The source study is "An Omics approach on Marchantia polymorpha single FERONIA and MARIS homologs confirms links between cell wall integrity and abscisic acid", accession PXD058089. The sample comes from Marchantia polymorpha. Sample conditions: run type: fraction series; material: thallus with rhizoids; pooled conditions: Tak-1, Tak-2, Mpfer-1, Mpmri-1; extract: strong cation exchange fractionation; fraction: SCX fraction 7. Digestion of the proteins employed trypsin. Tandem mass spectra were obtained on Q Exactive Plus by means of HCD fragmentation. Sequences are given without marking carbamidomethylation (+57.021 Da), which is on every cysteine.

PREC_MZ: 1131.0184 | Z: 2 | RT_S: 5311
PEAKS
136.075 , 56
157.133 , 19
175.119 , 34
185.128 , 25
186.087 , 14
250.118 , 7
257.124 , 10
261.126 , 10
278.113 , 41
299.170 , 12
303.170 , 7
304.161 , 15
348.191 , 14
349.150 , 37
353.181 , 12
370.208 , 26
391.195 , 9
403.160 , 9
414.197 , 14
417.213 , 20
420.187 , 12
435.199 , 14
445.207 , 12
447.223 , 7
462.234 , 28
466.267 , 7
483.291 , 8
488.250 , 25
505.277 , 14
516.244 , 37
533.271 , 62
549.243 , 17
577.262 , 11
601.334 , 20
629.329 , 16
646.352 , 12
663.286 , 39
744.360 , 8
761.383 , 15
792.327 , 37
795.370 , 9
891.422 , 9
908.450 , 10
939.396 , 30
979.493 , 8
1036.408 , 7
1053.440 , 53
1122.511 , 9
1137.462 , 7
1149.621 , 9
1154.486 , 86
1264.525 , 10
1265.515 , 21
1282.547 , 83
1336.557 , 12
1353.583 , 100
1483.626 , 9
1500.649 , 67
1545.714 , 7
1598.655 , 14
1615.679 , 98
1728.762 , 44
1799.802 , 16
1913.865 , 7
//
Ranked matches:
  ALYNALDFAQTNFENNMER, secure
Calculated monoisotopic mass: 2260.0219 Da
Protein match: Importin N-terminal domain-containing protein (AXG93_369s1380, A0A176VSM4)
Location: 203-221
Precursor neutral mass: 2260.022 Da
Stretches of unproven order: A1-L2
What each peak is: y11+ at 1353.58 | y13+ at 1615.68 | y9+ at 1154.49 | y10+ at 1282.55 | y12+ at 1500.65 | b5+ at 533.27 | Imm-Y at 136.08 | y8+ at 1053.44 | y14+ at 1728.76 | int. YN at 278.11 | y5+ at 663.29 | b5-NH3+ at 516.24 | y6+ at 792.33 | int. YNA at 349.15 | y1+ at 175.12 | y7+ at 939.40 | b4+ at 462.23 | b2+ at 185.13 | y10-NH3+ at 1265.52 | a2+ at 157.13 | y4+ at 549.24 | y15+ at 1799.80 | b6-NH3+ at 629.33 | b7+ at 761.38 | y2+ at 304.16 | a5+ at 505.28 | int. NA at 186.09 | b3+ at 348.19 | y3+ at 435.20 | y13-NH3+ at 1598.66 | int. NALD at 414.20 | y11-NH3+ at 1336.56 | b4-NH3+ at 445.21 | int. NAL at 299.17 | b6+ at 646.35 | y10-H2O+ at 1264.53 | b8+ at 908.45 | int. LYN at 391.20 | b8-NH3+ at 891.42 | y12-NH3+ at 1483.63 | prec-NH3++ at 1122.51 | b7-NH3+ at 744.36 | b9+ at 979.49 | int. ALDF at 447.22 | y8-NH3+ at 1036.41 | y9-NH3+ at 1137.46 | int. YN-CO at 250.12